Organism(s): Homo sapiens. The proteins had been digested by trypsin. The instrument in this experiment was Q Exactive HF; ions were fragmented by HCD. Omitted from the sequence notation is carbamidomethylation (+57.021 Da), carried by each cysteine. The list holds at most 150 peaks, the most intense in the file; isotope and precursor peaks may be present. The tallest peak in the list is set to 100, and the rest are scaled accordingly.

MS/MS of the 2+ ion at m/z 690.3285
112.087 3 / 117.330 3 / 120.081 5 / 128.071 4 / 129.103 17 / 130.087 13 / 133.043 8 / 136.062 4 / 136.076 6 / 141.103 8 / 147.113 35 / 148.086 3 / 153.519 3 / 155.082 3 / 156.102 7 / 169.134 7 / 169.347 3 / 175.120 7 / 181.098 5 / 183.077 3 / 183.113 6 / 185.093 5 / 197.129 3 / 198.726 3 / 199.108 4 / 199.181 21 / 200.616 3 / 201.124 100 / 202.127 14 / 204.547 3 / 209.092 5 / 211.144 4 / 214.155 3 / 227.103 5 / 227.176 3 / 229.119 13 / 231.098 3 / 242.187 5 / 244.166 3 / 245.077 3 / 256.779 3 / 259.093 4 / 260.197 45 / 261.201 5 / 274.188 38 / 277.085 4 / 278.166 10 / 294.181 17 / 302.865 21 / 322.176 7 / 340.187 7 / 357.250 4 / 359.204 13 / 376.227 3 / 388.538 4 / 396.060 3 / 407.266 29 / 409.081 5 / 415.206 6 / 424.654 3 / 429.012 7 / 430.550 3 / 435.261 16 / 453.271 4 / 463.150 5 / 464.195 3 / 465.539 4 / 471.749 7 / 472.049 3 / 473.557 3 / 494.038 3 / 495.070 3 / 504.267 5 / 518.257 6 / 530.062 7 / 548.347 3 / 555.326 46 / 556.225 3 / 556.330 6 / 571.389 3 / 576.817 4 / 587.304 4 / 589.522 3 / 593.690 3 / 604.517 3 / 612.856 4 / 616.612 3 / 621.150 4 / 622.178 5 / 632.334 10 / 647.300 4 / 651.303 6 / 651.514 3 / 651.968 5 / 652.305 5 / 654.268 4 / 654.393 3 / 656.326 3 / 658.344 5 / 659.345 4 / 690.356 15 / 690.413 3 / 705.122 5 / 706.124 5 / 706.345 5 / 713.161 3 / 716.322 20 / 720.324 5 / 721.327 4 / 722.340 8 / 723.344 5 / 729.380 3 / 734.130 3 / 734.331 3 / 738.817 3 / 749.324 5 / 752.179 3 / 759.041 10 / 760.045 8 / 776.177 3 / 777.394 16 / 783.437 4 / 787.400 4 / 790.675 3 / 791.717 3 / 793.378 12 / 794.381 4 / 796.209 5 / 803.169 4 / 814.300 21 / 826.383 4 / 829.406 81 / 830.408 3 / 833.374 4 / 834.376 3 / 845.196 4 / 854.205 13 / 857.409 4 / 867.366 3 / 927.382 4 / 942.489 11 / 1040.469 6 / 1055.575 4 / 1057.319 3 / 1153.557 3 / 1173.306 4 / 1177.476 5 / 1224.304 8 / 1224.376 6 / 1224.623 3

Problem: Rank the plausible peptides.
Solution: EPLIIS(+79.97)EEDVR
Match probability: 99%
Other candidates: none found

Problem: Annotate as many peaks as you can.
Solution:
| m/z | ion |
|---|---|
| 829.41 | y(7)-H3PO4 |
| 274.19 | y(2) |
| 814.30 | y(6) |
| 716.32 | y(6)-H3PO4 |
| 435.26 | b(4)-H2O |
| 942.49 | y(8)-H3PO4 |
| 175.12 | y(1) |
| 340.19 | b(3) |
| 322.18 | b(3)-H2O |
| 471.75 | y(8)-H3PO4++ |
| 1040.47 | y(8) |
| 415.21 | y(7)-H3PO4++ |
| 518.26 | y(4) |
| 209.09 | b(2)-H2O |
| 227.10 | b(2) |
| 199.11 | a(2) |
| 576.82 | y(10)-H3PO4++ |
| 453.27 | b(4) |
| 647.30 | y(5) |
| 927.38 | y(7) |
| 1055.58 | y(9)-H3PO4 |
| 830.41 | y(7)-H3PO4 isotope |
| 464.20 | y(7)++ |
| 112.09 | imm(R-NH3) |
| 1153.56 | y(9) |
| 548.35 | b(5)-H2O |

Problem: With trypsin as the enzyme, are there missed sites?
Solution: No missed sites.

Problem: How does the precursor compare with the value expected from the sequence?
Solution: The computed m/z is 690.3263; the error is therefore +3.1 ppm.

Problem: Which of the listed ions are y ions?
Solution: y1, y2, y4, y5, y6, y7, y8 and y9.